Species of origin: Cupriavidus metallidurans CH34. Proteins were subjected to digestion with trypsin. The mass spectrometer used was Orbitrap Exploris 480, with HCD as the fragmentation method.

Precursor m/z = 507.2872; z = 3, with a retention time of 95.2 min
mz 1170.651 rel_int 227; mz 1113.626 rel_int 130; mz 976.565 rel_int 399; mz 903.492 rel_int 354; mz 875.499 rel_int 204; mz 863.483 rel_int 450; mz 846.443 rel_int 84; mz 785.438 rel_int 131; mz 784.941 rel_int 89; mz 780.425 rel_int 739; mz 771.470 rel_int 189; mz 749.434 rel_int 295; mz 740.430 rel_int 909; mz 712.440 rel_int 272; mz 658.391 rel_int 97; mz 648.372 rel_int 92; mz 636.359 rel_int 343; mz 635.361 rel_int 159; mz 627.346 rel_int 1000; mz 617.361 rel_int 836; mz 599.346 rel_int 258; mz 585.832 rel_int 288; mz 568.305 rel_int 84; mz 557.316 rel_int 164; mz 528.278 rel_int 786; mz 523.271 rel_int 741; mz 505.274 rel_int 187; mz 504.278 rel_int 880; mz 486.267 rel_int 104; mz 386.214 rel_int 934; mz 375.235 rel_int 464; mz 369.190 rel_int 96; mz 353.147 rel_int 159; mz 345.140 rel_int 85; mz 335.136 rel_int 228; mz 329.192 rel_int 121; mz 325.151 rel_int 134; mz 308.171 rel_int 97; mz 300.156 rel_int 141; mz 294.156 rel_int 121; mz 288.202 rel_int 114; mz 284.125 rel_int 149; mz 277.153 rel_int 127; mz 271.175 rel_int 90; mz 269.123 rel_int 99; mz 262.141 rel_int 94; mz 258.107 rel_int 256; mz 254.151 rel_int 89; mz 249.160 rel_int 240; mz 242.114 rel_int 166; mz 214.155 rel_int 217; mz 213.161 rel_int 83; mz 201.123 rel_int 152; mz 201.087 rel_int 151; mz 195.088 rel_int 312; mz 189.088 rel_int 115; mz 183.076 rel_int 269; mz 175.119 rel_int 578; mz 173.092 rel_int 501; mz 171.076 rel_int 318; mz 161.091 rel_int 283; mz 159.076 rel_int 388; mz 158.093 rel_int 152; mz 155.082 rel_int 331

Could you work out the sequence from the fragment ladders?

The precursor sits at m/z 507.2872 with charge 3+, so the neutral mass is 1518.840 Da.

Stepping through the y ions from the C-terminus, beginning from water plus a proton (19.018):
y1 175.119: +156.101 = R
y2 288.202: +113.083 = L/I
y3 375.235: +87.033 = S
y4 504.278: +129.043 = E
y5 617.361: +113.083 = L/I
y6 780.425: +163.064 = Y
Last y ion to MH+: 739.42 = an unread stretch

From a start of one proton (1.007), the b ions read from the N-terminal end:
b? 528.278: +527.271 = an unread stretch
b? 627.346: +99.068 = V
b? 740.430: +113.084 = L/I
b? 903.492: +163.062 = Y

From these steps alone: [527.271 Da]VLYLESLR. L is written for L/I.

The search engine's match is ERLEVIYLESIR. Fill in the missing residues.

Gap 527.271 -> ERLE (527.270)
The whole peptide comes to 1518.841 Da, against 1518.840 measured.

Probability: 0.99
Peaks accounted for:
- 158.093: y1-NH3
- 175.119: y1
- 201.123: internal SI
- 213.161: internal VI
- 249.160: internal IY-CO
- 269.123: b2-NH3
- 271.175: y2-NH3
- 277.153: internal IY
- 288.202: y2
- 375.235: y3
- 486.267: y4-H2O
- 504.278: y4
- 528.278: b4
- 599.346: y5-H2O
- 617.361: y5
- 627.346: b5
- 740.430: b6
- 780.425: y6
- 875.499: y7-H2O
- 903.492: b7
Probably mixed in: EATSAADLVGHLNLIHPNR [z=4] - b2 201.087, y3 386.214, y4 523.271, y5 636.359, y7 863.483, y8 976.565, y9 1113.626, y10 1170.651